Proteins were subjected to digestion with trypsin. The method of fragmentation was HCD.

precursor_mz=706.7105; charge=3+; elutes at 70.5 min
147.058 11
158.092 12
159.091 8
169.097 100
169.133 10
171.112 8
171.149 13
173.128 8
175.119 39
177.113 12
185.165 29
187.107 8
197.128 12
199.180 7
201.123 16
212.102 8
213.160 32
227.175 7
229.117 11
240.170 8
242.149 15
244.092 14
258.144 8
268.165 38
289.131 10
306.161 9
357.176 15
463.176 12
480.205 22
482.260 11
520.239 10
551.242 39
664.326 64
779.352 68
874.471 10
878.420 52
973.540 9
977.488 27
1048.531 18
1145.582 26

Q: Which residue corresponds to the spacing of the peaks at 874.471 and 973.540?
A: The difference is 99.069, which corresponds to valine (V), residue mass 99.068.

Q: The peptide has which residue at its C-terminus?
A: Arginine (R)

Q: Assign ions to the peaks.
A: y(1)+ at 175.119, y(2)+ at 306.161, y(3)+ at 480.205, y(4)+ at 551.242, y(5)+ at 664.326, y(6)+ at 779.352, y(7)+ at 878.420, y(8)+ at 977.488, y(9)+ at 1048.531, y(10)+ at 1145.582, b(2)+ at 213.160, b(8)+ at 874.471, b(9)+ at 973.540, y(1)-NH3+ at 158.092, y(2)-NH3+ at 289.131, y(3)-NH3+ at 463.176, a(2)+ at 185.165, int(PA) at 169.097, int(VP-CO) at 169.133, int(AV) at 171.112, int(VP) at 197.128, int(LL-CO) at 199.180, int(DL-CO) at 201.123, int(LL) at 227.175, int(DL) at 229.117, int(LQ) at 242.149, int(QD) at 244.092, int(TGV) at 258.144, int(VPA) at 268.165, int(LQD) at 357.176, int(PAVVD) at 482.260

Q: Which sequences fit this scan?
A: VLLQDFTGVPAVVDLAC[+71.0371]MR
Confidence in the match: 0.90

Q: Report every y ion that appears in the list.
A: y1, y2, y3, y4, y5, y6, y7, y8, y9 and y10.

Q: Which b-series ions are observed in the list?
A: b2, b8 and b9.

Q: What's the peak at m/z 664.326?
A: Peak at m/z 664.326, assigned y(5)+: the last 5 residues (LACMR), charge 1+.

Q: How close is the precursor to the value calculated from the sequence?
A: A theoretical m/z of 706.7077 puts the error at +3.9 ppm.